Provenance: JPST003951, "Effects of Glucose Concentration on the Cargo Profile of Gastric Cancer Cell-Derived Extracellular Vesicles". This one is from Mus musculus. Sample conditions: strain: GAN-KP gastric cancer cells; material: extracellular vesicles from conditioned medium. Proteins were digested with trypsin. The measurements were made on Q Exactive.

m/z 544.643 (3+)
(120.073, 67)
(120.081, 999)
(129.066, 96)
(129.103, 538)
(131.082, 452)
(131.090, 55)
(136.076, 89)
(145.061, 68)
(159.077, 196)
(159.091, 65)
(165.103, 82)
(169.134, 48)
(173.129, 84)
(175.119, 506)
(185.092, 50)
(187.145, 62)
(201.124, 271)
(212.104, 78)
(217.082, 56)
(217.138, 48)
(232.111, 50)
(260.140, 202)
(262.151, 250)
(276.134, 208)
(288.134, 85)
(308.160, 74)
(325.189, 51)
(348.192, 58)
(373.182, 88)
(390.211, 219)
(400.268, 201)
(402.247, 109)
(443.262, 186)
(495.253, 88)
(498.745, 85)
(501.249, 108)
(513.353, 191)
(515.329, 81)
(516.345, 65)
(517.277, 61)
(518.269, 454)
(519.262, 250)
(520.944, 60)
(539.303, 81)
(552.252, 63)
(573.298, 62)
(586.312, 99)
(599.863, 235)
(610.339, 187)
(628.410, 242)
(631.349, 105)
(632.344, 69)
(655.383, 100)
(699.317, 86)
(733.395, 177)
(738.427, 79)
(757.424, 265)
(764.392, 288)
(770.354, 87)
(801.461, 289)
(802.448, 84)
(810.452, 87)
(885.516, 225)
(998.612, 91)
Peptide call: SAFQTVIKEDLPKR (secure, 99%)
PTMs: none; Calculated monoisotopic mass: 1630.9043 Da; Matched intensity: 36%; Backbone bonds with an ion: 7 of 13; Source protein: Laminin subunit alpha-3 (Lama3, Q61789); Protein positions: 2199-2212; Organism: Mus musculus; Precursor neutral mass: 1630.907 Da
Assigned peaks:
(120.073, 67) "?"
(120.081, 999) "immonium F"
(129.066, 96) "?"
(129.103, 538) "?"
(131.082, 452) "a2"
(131.090, 55) "?"
(136.076, 89) "?"
(145.061, 68) "?"
(159.077, 196) "b2"
(159.091, 65) "?"
(165.103, 82) "?"
(169.134, 48) "?"
(173.129, 84) "?"
(175.119, 506) "y1"
(185.092, 50) "?"
(187.145, 62) "?"
(201.124, 271) "?"
(212.104, 78) "?"
(217.082, 56) "?"
(217.138, 48) "?"
(232.111, 50) "?"
(260.140, 202) "?"
(262.151, 250) "?"
(276.134, 208) "?"
(288.134, 85) "b3-H2O"
(308.160, 74) "?"
(325.189, 51) "?"
(348.192, 58) "?"
(373.182, 88) "?"
(390.211, 219) "?"
(400.268, 201) "y3"
(402.247, 109) "?"
(443.262, 186) "y7++"
(495.253, 88) "?"
(498.745, 85) "?"
(501.249, 108) "?"
(513.353, 191) "y4"
(515.329, 81) "?"
(516.345, 65) "?"
(517.277, 61) "?"
(518.269, 454) "?"
(519.262, 250) "?"
(520.944, 60) "?"
(539.303, 81) "?"
(552.252, 63) "?"
(573.298, 62) "?"
(586.312, 99) "?"
(599.863, 235) "y10++"
(610.339, 187) "?"
(628.410, 242) "?"
(631.349, 105) "?"
(632.344, 69) "?"
(655.383, 100) "y11-NH3++"
(699.317, 86) "?"
(733.395, 177) "?"
(738.427, 79) "?"
(757.424, 265) "y6"
(764.392, 288) "?"
(770.354, 87) "?"
(801.461, 289) "?"
(802.448, 84) "?"
(810.452, 87) "?"
(885.516, 225) "y7"
(998.612, 91) "?"